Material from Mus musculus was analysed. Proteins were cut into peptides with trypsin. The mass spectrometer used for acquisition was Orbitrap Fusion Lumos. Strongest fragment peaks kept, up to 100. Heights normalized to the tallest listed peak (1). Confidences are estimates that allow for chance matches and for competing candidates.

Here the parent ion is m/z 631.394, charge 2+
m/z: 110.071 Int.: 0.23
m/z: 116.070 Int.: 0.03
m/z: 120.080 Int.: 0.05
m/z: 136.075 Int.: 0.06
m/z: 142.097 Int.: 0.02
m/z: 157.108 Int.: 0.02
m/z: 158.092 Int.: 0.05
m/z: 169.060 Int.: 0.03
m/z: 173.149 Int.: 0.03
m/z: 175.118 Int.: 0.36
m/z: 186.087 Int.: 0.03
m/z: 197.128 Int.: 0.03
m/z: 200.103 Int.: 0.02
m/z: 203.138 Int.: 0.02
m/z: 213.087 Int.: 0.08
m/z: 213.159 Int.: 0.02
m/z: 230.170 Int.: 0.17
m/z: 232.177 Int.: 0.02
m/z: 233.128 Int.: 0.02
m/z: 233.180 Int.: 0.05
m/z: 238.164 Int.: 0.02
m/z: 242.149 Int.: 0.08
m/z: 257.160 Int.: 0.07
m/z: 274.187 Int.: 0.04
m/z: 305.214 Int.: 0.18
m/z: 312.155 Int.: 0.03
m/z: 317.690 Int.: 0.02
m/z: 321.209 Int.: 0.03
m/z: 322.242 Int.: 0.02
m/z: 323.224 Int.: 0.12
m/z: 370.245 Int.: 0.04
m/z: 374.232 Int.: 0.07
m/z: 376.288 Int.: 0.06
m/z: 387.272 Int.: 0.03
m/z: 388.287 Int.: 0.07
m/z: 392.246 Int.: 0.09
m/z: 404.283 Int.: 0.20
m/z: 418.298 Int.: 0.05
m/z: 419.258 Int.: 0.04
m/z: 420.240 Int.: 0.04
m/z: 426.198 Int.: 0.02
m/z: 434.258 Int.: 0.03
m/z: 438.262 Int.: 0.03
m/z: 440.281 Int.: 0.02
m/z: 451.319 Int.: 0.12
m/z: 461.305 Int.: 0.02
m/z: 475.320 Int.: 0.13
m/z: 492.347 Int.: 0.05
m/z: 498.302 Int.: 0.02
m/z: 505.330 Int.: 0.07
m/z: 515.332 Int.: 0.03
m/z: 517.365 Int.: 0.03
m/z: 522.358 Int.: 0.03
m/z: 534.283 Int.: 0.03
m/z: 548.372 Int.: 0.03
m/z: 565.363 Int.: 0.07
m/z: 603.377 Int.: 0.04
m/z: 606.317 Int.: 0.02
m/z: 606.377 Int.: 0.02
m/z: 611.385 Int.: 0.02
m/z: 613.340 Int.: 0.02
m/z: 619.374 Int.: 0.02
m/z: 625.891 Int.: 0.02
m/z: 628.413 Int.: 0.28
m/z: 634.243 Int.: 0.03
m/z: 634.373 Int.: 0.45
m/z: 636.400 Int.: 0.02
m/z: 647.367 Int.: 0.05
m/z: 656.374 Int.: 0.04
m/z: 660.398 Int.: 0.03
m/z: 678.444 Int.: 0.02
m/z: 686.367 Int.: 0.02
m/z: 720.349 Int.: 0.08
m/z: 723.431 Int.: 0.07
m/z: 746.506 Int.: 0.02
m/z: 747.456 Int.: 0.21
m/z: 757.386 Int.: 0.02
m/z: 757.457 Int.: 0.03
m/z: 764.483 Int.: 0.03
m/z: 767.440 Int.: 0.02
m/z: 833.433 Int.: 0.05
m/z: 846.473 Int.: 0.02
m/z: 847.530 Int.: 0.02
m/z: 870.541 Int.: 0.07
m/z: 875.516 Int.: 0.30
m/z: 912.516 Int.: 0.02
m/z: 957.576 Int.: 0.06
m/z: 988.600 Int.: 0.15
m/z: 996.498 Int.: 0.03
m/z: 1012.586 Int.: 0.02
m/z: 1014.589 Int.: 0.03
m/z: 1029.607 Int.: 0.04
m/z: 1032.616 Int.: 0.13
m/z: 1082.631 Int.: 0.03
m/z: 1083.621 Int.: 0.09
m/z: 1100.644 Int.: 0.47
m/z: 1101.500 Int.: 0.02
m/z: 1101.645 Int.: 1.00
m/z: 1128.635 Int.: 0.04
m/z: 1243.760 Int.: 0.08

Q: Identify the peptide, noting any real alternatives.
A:
1. [TMTpro]-SIELQLVR | 99%

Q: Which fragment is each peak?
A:
175.118 → y1
274.187 → y2
387.272 → y3
515.332 → y4
628.413 → y5
757.457 → y6
870.541 → y7
392.246 → b1
505.330 → b2
634.373 → b3
747.456 → b4
875.516 → b5
988.600 → b6
157.108 → y1-H2O
158.092 → y1-NH3
257.160 → y2-NH3
370.245 → y3-NH3
498.302 → y4-NH3
611.385 → y5-NH3
606.377 → a3
305.214 → whole tag